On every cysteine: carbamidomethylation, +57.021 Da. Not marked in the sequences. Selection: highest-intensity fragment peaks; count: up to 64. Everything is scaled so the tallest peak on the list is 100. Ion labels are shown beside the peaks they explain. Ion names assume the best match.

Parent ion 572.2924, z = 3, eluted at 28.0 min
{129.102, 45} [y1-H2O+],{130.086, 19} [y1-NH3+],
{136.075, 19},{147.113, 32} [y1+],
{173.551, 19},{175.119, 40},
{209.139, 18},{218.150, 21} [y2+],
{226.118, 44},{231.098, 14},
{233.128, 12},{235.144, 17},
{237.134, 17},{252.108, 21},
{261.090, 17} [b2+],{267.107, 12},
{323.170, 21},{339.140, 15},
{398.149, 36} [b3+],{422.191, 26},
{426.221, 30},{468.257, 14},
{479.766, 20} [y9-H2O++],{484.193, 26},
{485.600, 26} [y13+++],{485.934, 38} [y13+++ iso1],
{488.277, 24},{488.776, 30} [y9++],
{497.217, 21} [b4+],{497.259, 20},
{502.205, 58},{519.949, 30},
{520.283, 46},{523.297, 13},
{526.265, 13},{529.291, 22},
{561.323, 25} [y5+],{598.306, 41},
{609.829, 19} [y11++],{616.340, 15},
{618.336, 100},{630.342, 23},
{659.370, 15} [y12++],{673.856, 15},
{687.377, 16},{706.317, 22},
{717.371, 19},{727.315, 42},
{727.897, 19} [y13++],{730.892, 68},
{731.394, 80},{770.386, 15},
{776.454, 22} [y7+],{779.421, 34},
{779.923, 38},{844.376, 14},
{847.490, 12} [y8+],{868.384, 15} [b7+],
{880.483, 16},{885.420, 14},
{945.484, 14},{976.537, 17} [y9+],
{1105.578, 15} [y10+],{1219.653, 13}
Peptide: MEHVIEEASKTEIAK
Conf.: 99%
Modified residues: none
Chemical formula: C73H123N19O26S
Monoisotopic mass: 1713.8607 Da
Backbone bonds with an ion: 10 of 14
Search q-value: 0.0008
Precursor neutral mass: 1713.855 Da
Residues the ladder does not order: M1-E2, S9-K10, T11-I13
Probable co-eluting peptide: HNSYPQPPQPYPAQRPPGPR, 4+, precursor 571.79. Ions: y1+ 175.12, b2+ 252.11, b3+ 339.14, b4+ 502.21, y5+ 523.30, b6+ 727.32

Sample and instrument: Cleaved with trypsin. Recorded on Orbitrap Fusion.